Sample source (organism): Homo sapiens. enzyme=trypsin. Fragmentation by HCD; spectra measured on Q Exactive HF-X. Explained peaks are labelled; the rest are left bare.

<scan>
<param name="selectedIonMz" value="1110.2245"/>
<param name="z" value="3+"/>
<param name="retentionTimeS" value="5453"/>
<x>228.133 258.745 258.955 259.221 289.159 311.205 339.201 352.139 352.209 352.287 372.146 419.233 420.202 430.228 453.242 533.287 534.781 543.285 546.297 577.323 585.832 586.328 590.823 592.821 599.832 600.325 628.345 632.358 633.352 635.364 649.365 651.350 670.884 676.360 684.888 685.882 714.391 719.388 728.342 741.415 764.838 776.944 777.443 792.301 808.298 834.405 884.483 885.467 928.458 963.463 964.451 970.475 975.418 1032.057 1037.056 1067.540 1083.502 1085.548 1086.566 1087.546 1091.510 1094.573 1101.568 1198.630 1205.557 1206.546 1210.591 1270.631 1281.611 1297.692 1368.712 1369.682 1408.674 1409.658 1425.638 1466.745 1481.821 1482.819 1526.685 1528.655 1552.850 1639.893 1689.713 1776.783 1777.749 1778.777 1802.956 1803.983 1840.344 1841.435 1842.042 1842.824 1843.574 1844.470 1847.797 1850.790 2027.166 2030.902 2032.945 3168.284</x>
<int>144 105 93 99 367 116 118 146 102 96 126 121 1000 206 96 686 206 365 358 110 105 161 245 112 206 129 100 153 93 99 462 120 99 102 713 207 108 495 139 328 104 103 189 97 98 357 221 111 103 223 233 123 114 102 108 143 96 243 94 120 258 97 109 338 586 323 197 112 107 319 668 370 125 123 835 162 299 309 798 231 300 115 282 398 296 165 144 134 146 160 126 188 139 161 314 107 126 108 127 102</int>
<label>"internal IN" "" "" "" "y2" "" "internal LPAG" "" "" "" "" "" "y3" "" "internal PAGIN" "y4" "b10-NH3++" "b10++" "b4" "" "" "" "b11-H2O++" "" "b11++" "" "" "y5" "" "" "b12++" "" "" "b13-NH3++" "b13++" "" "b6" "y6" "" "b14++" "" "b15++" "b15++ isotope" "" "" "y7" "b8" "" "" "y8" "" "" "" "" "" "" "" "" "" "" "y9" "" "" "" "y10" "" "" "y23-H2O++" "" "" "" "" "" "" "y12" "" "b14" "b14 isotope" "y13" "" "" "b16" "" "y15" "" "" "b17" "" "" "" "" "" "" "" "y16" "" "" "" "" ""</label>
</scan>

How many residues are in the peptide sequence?
Length: 30 residues.

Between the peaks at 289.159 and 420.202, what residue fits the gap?
The gap amounts to 131.043; the matching residue is methionine (M) at residue mass 131.040.

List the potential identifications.
#1 FRELPAGINSIVAIASYTGYNQEDSVIMNR	confident

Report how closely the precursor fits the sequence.
Theoretical m/z 1110.2259; mass error -1.2 ppm.